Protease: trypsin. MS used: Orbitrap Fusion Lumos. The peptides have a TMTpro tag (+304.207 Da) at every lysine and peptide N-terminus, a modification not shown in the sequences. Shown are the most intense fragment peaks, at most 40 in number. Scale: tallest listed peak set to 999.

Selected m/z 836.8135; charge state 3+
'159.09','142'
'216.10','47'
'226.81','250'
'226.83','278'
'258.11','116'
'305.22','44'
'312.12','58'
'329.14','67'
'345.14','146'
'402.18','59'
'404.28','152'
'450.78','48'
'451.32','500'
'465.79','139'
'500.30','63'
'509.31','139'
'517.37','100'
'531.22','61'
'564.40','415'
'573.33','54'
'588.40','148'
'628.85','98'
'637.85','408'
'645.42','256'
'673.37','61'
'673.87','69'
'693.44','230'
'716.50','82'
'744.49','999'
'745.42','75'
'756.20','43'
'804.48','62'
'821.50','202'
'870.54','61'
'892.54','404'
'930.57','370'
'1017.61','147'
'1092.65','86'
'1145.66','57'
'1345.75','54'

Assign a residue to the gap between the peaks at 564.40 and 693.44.
Gap 129.04: glutamate (E), residue mass 129.04.

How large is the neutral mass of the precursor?
2507.419 Da, found by subtracting 1.00728 from the m/z and multiplying the difference by 3.

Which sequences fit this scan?
1) VLAGVWSQEAASIAQEIK (prob. 0.99)

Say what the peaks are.
- 159.09: imm. W
- 216.10: SQ internal
- 258.11: QE internal
- 305.22: intact tag
- 329.14: QEA internal
- 345.14: SQE internal
- 402.18: WSQ internal
- 404.28: b1
- 451.32: y1
- 517.37: b2
- 531.22: WSQE internal
- 564.40: y2
- 588.40: b3
- 645.42: b4
- 673.87: y10-NH3++
- 693.44: y3
- 716.50: a5
- 744.49: b5
- 804.48: y4-NH3
- 821.50: y4
- 892.54: y5
- 930.57: b6
- 1017.61: b7
- 1092.65: y7
- 1145.66: b8
- 1345.75: b10

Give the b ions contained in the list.
b1, b2, b3, b4, b5, b6, b7, b8 and b10.

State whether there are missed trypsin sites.
There are none.

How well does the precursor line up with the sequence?
The calculated value is m/z 836.8154, and the resulting error is -2.3 ppm.